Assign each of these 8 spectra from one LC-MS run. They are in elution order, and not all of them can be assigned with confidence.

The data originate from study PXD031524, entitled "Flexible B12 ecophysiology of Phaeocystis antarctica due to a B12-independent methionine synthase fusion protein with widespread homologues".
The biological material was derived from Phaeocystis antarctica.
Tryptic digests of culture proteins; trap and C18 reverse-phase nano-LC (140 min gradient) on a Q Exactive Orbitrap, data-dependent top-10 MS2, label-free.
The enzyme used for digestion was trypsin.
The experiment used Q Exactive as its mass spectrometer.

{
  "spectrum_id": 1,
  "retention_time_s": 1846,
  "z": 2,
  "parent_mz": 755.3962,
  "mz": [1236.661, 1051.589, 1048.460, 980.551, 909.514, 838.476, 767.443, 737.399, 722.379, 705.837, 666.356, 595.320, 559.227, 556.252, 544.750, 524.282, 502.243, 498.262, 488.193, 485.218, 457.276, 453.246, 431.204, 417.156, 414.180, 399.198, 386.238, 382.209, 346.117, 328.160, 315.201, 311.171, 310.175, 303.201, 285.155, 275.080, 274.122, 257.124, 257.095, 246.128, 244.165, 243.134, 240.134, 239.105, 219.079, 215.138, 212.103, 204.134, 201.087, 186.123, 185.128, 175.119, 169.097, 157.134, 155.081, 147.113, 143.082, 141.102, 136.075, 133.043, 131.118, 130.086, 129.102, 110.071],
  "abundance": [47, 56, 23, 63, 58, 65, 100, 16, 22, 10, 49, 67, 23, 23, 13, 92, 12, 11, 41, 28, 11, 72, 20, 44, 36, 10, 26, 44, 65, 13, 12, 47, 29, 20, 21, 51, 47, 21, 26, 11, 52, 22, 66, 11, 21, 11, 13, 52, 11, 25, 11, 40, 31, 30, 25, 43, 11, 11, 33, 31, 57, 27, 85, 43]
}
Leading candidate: LC[+57.0215]GGAAAAAPAAAAAAPK - 0.99
Modified residues: carbamidomethylation on C2 | Backbone bonds with an ion: 11 of 17 | Source protein: Elongation factor 1-gamma (PANT1444_LOCUS3421, A0A7S0E794) | Species: Phaeocystis antarctica
Labelled peaks: 129.102 -> y1-H2O | 130.086 -> y1-NH3 | 133.043 -> imm(C(cam)) | 147.113 -> y1 | 240.134 -> internal AAP | 244.165 -> y2 | 246.128 -> a2 | 257.124 -> internal GGAA | 274.122 -> b2 | 275.080 -> internal C[+57.0215]GG | 285.155 -> internal AAAA | 311.171 -> internal AAAP | 315.201 -> y3 | 346.117 -> internal C[+57.0215]GGA | 382.209 -> internal PAAAA | 386.238 -> y4 | 453.246 -> internal PAAAAA | 457.276 -> y5 | 767.443 -> y9 | 838.476 -> y10 | 909.514 -> y11 | 980.551 -> y12 | 1051.589 -> y13 | 1236.661 -> y16

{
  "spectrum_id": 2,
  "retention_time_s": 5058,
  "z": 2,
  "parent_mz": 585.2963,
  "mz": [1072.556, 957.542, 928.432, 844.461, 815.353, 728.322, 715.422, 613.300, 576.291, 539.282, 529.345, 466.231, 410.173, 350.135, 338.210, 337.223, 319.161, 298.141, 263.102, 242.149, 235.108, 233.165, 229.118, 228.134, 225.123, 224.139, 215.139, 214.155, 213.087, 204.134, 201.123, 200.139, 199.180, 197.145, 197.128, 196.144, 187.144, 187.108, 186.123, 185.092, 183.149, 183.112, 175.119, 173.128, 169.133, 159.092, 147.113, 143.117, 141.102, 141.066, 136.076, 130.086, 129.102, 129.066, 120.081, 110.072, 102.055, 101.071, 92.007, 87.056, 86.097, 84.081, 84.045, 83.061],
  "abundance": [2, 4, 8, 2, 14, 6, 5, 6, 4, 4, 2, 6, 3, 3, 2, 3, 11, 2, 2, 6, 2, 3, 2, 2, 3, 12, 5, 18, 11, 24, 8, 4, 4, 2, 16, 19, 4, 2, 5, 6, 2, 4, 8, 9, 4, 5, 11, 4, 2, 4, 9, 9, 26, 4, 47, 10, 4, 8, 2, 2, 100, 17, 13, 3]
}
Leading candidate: QLLSDFFDGK - 0.99
Modified residues: none | Backbone bonds with an ion: 8 of 9 | Source protein: Heat shock protein 70 (PANT1444_LOCUS8562, A0A7S0EIJ5) | Species: Phaeocystis antarctica
Labelled peaks: 84.045 -> imm(Q-NH3) | 84.081 -> imm(K-NH3) | 86.097 -> imm(L/I) | 101.071 -> a1 | 120.081 -> imm(F) | 129.102 -> y1-H2O | 130.086 -> y1-NH3 | 147.113 -> y1 | 173.128 -> internal LS-CO | 183.112 -> internal LS-H2O | 186.123 -> y2-H2O | 187.108 -> y2-NH3 | 201.123 -> internal LS | 204.134 -> y2 | 214.155 -> a2 | 224.139 -> b2-H2O | 225.123 -> b2-NH3 | 235.108 -> internal DF-CO | 242.149 -> b2 | 263.102 -> internal DF | 319.161 -> y3 | 337.223 -> b3-H2O | 338.210 -> b3-NH3 | 350.135 -> internal SDF | 410.173 -> internal DFF | 466.231 -> y4 | 539.282 -> b5-H2O | 576.291 -> p-H2O 2+ | 613.300 -> y5 | 728.322 -> y6 | 815.353 -> y7 | 928.432 -> y8

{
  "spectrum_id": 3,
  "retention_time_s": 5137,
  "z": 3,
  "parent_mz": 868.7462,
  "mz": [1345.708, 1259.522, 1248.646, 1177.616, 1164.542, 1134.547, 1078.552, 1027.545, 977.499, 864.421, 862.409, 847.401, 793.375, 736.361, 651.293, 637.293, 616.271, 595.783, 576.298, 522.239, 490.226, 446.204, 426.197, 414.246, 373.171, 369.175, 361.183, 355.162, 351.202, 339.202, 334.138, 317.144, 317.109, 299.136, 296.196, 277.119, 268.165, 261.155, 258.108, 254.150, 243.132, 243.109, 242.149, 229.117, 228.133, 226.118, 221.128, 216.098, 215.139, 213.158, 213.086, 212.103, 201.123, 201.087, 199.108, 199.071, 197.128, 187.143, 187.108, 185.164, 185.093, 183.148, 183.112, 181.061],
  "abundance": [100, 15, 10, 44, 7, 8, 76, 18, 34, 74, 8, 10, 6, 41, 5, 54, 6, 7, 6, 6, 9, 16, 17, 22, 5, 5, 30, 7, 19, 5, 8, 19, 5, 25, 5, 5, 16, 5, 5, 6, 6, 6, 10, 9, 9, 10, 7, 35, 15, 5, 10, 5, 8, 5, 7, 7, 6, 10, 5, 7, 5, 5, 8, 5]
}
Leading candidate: SQTFSTYSDNQPAVTIQVFEGER - 0.99
Modified residues: none | Backbone bonds with an ion: 12 of 22 | Source protein: Heat shock protein 70 (PANT1444_LOCUS8553, A0A7S0HIU1) | Species: Phaeocystis antarctica
Labelled peaks: 183.112 -> internal VT-H2O | 187.143 -> internal TI-CO | 197.128 -> internal TI-H2O | 199.071 -> b2-NH3 | 201.123 -> internal VT | 215.139 -> internal TI | 216.098 -> b2 | 226.118 -> internal QP | 228.133 -> internal QV | 242.149 -> internal IQ | 243.109 -> internal NQ | 268.165 -> internal PAV | 277.119 -> internal FE | 299.136 -> b3-H2O | 317.109 -> internal SDN | 317.144 -> b3 | 334.138 -> internal FEG | 361.183 -> y3 | 446.204 -> b4-H2O | 490.226 -> y4 | 637.293 -> y5 | 736.361 -> y6 | 847.401 -> y7-NH3 | 864.421 -> y7 | 977.499 -> y8 | 1078.552 -> y9 | 1177.616 -> y10 | 1248.646 -> y11 | 1259.522 -> b11 | 1345.708 -> y12

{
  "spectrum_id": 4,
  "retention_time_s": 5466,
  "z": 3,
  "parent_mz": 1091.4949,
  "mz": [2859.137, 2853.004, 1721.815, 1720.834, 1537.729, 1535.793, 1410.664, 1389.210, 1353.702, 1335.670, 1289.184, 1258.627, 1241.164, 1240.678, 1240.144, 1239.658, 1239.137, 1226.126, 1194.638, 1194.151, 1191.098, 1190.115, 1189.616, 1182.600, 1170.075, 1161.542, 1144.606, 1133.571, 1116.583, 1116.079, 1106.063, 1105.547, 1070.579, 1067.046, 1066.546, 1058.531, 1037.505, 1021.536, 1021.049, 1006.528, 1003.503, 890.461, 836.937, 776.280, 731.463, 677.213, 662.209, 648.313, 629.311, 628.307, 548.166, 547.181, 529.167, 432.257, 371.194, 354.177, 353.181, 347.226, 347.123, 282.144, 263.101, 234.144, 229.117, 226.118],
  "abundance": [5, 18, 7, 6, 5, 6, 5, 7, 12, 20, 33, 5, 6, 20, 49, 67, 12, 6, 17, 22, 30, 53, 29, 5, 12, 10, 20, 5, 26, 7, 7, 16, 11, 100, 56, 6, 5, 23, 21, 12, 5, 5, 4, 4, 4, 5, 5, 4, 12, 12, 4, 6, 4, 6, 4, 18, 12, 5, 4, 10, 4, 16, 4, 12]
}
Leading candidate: EAEGC[+57.0215]DC[+57.0215]LQGFTMTHSLGGGTGSGMGTLLISK - 0.90
Modified residues: carbamidomethylation on C5 and carbamidomethylation on C7 | Backbone bonds with an ion: 10 of 31 | Source protein: Tubulin beta chain (PANT1444_LOCUS3371, A0A7S0E3J5) | Species: Phaeocystis antarctica
Labelled peaks: 234.144 -> y2 | 347.226 -> y3 | 529.167 -> b5-H2O | 547.181 -> b5 | 662.209 -> b6 | 731.463 -> y7 | 836.937 -> y18 2+ | 1003.503 -> y21 2+ | 1105.547 -> y23 2+ | 1226.126 -> y25 2+ | 1535.793 -> y17

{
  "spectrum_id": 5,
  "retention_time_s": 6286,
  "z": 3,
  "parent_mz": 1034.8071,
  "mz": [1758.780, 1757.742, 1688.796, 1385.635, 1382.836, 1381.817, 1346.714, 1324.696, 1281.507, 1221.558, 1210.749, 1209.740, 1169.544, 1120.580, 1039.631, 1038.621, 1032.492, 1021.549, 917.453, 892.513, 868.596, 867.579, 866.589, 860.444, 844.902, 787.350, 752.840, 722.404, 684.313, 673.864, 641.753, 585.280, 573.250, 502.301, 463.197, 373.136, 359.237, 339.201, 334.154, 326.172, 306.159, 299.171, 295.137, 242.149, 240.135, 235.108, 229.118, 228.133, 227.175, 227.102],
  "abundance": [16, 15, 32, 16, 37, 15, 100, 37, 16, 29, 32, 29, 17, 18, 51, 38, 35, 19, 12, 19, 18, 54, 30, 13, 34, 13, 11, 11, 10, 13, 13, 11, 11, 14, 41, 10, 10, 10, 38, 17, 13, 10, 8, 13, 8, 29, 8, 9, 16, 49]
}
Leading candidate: FWEVVSDEHGIDPTGTYHGDSDLQLER - 0.90
Modified residues: none | Backbone bonds with an ion: 6 of 26 | Source protein: Tubulin beta chain (PANT1444_LOCUS3371, A0A7S0E3J5) | Species: Phaeocystis antarctica
Labelled peaks: 306.159 -> a2 | 326.172 -> internal IDP | 334.154 -> b2 | 463.197 -> b3 | 585.280 -> y10 2+ | 844.902 -> y15 2+ | 860.444 -> y7 | 1032.492 -> y9 | 1169.544 -> y10 | 1688.796 -> y15

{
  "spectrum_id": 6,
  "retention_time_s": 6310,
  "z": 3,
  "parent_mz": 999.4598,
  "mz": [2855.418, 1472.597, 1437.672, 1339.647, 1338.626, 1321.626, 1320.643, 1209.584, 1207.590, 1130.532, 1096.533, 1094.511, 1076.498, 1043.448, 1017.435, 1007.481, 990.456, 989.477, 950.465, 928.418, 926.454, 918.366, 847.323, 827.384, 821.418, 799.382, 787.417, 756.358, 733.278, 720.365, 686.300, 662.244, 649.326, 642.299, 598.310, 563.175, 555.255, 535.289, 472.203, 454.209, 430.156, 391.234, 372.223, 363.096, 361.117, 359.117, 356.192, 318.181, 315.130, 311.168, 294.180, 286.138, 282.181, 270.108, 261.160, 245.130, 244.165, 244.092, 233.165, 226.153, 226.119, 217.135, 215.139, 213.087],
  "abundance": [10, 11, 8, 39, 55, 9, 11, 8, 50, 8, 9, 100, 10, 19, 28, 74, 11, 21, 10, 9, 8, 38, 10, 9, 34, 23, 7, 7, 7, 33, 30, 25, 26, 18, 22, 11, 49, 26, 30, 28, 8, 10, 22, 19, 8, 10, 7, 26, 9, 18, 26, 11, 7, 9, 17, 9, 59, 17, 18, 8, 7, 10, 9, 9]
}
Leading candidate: AEC[+57.0215]SDVANAVLDGADAVMLSGETANGSFPK - 0.99
Modified residues: carbamidomethylation on C3 | Backbone bonds with an ion: 19 of 29
Labelled peaks: 217.135 -> internal ML-CO | 226.153 -> y2-H2O | 244.092 -> internal DGA | 244.165 -> y2 | 245.130 -> internal ML | 286.138 -> internal DVA | 315.130 -> internal GADA | 356.192 -> internal VANA | 359.117 -> internal DGAD | 361.117 -> b3 | 363.096 -> internal C[+57.0215]SD | 391.234 -> y3 | 535.289 -> y5 | 563.175 -> b5 | 649.326 -> y6 | 662.244 -> b6 | 720.365 -> y7 | 733.278 -> b7 | 821.418 -> y8 | 847.323 -> b8 | 918.366 -> b9 | 950.465 -> y9 | 989.477 -> y10-H2O | 990.456 -> y20 2+ | 1007.481 -> y10 | 1017.435 -> b10 | 1076.498 -> y11-H2O | 1094.511 -> y11 | 1130.532 -> b11 | 1207.590 -> y12 | 1320.643 -> y13-H2O | 1321.626 -> y13-NH3 | 1338.626 -> y13

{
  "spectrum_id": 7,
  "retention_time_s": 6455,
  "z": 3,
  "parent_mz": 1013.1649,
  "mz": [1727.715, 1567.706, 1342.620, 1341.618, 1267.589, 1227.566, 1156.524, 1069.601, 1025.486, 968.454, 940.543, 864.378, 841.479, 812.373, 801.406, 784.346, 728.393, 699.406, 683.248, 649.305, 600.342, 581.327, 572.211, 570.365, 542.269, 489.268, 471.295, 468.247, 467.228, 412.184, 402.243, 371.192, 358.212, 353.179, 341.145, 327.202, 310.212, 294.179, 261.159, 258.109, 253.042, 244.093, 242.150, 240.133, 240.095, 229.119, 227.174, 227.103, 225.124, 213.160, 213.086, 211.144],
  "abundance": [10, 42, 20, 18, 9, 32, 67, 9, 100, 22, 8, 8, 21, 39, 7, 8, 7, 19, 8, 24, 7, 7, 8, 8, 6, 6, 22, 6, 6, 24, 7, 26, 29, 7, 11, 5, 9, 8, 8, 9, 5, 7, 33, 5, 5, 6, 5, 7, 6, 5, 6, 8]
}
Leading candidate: LQEPIFLVEIQC[+57.0215]PENAMGGVYSC[+57.0215]LNR - 0.90
Modified residues: carbamidomethylation on C12 and carbamidomethylation on C23 | Backbone bonds with an ion: 18 of 25 | Source protein: Tr-type G domain-containing protein (PANT1444_LOCUS1157, A0A7S0E0A0) | Species: Phaeocystis antarctica
Labelled peaks: 211.144 -> internal PI | 213.160 -> internal LV | 225.124 -> b2-NH3 | 227.103 -> internal EP | 229.119 -> internal VE | 240.095 -> internal QE-H2O | 242.150 -> b2 | 244.093 -> internal EN | 258.109 -> internal QE | 261.159 -> internal IF | 341.145 -> internal PEN | 353.179 -> b3-H2O | 358.212 -> internal PIF | 371.192 -> b3 | 402.243 -> y3 | 412.184 -> internal PENA | 468.247 -> b4 | 471.295 -> internal PIFL | 489.268 -> internal FLVE | 570.365 -> internal PIFLV | 581.327 -> b5 | 649.305 -> y5 | 699.406 -> internal PIFLVE | 728.393 -> b6 | 784.346 -> y14 2+ | 812.373 -> y6 | 841.479 -> b7 | 864.378 -> y15 2+ | 940.543 -> b8 | 968.454 -> y8 | 1025.486 -> y9 | 1069.601 -> b9 | 1156.524 -> y10 | 1227.566 -> y11 | 1341.618 -> y12 | 1342.620 -> y12 isotope | 1567.706 -> y14 | 1727.715 -> y15

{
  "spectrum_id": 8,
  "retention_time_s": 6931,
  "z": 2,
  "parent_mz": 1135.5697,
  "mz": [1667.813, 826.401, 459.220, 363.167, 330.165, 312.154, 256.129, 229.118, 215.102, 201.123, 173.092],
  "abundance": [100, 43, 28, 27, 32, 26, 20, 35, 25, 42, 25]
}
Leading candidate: DVFAGIGSEVLEQVEFGAFQK - 0.60 or another sequence or form - 0.40
Labelled peaks: 201.123 -> internal EV-CO | 215.102 -> b2 | 229.118 -> internal EV | 826.401 -> y7 | 1667.813 -> y15